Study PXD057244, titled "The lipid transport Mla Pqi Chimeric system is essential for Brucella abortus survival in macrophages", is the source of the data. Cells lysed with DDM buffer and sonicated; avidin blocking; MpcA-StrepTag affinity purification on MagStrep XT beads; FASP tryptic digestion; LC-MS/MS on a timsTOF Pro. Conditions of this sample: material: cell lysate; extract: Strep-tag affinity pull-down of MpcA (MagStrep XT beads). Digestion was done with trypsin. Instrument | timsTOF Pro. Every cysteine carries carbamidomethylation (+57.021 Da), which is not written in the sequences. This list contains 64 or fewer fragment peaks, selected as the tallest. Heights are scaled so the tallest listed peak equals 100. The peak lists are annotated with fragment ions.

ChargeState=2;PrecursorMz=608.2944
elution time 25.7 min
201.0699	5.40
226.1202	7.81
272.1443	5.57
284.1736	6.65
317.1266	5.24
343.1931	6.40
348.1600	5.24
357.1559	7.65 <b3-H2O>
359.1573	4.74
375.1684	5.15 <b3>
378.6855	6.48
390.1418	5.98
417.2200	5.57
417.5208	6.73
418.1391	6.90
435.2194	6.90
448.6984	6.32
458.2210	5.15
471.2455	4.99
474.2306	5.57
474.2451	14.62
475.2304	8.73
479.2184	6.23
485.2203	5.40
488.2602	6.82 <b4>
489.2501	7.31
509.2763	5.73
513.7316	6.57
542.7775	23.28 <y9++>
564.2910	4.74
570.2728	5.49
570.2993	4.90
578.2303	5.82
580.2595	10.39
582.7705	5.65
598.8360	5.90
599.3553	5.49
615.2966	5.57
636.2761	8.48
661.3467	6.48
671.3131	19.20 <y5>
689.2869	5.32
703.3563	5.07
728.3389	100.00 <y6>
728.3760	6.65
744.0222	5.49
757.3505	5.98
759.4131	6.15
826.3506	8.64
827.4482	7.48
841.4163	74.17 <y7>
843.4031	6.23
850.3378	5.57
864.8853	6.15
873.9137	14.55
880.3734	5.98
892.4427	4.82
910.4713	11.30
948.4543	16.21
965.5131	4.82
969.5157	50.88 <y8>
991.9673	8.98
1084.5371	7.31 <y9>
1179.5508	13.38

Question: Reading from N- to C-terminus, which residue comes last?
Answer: R, arginine.

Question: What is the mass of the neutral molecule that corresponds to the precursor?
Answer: Neutral mass: 1214.574 Da; formula: (m/z − 1.00728) × 2.

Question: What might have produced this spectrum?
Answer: MDKIGADFYR (prob. 99%)
Probable second peptide in the scan: SLM(+15.99)VHVGGDNYSDKPEPLGGGGAR, charge 4, m/z 608.04; its peaks: b3 348.1600, y5 417.2200, y6 474.2451, y10 910.4713